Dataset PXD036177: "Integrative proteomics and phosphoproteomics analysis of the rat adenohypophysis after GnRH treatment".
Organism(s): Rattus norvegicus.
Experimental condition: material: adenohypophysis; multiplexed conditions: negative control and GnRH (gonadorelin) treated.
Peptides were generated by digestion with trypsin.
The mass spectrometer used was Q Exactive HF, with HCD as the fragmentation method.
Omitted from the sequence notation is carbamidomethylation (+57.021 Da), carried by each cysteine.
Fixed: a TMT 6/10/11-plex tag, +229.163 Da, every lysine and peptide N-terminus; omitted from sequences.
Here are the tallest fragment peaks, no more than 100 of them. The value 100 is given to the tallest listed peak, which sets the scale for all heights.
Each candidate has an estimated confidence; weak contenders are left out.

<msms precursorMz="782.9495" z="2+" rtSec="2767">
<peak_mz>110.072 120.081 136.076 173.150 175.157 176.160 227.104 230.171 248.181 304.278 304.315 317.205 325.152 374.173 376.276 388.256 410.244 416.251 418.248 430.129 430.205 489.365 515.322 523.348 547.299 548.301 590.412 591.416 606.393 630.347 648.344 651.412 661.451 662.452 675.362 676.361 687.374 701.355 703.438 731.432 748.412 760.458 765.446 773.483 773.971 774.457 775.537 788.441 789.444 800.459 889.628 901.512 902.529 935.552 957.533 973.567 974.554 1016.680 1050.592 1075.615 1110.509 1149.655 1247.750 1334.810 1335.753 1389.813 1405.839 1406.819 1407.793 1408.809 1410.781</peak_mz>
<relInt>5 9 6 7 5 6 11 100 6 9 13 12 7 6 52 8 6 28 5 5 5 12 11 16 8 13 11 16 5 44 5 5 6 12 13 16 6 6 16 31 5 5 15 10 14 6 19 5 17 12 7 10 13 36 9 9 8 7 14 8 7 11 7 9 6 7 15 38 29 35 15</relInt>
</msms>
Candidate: WVDGINQFK
Conf.: confident
Alternatives: nothing close
Molecular formula: C68[13C]8H115N15[15N]2O18 | Intensity explained: 38% | Bonds covered: 8 of 8 | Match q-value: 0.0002 | Taxon: Rattus norvegicus | Observed mass: 1563.884 Da
Peak assignments: 120.081 is imm(F), 230.171 is cleaved tag, 376.276 is y1, 388.256 is a1, 416.251 is b1, 515.322 is b2, 523.348 is y2, 630.347 is b3, 651.412 is y3, 687.374 is b4, 748.412 is y4-NH3, 765.446 is y4, 800.459 is b5, 935.552 is y6, 1050.592 is y7, 1149.655 is y8
Probably co-isolated: STEQILATLK/2 at m/z 781.48, with 489.365 is y2, 547.299 is b3, 590.412 is y3, 661.451 is y4, 788.441 is b5